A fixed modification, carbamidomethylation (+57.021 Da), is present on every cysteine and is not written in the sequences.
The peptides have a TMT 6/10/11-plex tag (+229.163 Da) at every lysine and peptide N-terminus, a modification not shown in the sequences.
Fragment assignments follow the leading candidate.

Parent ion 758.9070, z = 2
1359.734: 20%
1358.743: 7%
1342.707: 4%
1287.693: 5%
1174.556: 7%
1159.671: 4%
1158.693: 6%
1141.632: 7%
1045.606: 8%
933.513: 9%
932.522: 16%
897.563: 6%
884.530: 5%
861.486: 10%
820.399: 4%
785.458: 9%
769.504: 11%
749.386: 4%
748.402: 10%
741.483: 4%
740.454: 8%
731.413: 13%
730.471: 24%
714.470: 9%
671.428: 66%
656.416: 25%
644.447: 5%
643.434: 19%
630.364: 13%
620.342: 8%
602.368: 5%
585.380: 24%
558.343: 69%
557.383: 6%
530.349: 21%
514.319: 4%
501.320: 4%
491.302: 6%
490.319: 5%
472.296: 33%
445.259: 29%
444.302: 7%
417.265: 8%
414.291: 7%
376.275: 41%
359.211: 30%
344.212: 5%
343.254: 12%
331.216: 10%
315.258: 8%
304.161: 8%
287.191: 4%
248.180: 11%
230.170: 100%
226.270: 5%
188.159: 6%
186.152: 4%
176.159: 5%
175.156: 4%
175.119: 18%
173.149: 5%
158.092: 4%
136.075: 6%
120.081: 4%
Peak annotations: 230.170: tag ion | 175.119: y1 | 343.254: b1 | 785.458: b5 | 304.161: y2 | 315.258: a1 | 1174.556: y10 | 414.291: b2 | 884.530: b6 | 158.092: y1-NH3
Peptide call: LAEELVAEEER
Assignment confidence: probable, 90%
Mods: only the fixed ones
Formula: C62[13C]4H110N15[15N]O24
Precursor mass error: +0.7 ppm
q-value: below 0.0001
Precursor neutral mass: 1515.799 Da
Order taken from the database: E3-L5, A7-E9

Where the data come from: The sample was prepared from Homo sapiens. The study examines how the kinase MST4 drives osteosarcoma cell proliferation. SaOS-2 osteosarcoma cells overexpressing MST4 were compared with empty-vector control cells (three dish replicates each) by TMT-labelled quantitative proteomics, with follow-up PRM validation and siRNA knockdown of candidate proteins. Conditions of this sample: strain: SaOS-2; material: osteosarcoma cells; tmt mix: MST4 overexpression and empty vector control, three replicates each. The proteins had been digested by trypsin. Acquisition: HCD on Orbitrap Fusion.